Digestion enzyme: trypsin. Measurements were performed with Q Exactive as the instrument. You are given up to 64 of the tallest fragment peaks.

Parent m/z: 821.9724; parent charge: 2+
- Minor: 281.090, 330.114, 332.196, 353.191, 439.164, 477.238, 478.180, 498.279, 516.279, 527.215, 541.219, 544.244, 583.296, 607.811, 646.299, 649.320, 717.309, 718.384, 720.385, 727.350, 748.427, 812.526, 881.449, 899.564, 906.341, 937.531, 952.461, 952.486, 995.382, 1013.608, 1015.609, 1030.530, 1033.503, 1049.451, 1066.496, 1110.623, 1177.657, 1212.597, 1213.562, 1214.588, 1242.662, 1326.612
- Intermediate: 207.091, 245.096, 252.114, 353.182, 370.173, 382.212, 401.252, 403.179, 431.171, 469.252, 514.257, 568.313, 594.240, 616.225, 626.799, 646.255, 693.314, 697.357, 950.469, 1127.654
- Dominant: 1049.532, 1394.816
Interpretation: FTPAVNNSNALLLLR
Conf.: 99%
Molecular formula: C74H123N21O21 | Calculated monoisotopic mass: 1641.9202 Da | Intensity explained: 23% | Taxon: Chlamydomonas reinhardtii
Assigned peaks: 812.526 [y7], 899.564 [y8], 1013.608 [y9], 1127.654 [y10], 1394.816 [y13], 748.427 [y14 2+], 516.279 [b5], 1242.662 [b12], 1110.623 [y10-NH3], 498.279 [b5-H2O], 727.350 [b7-NH3]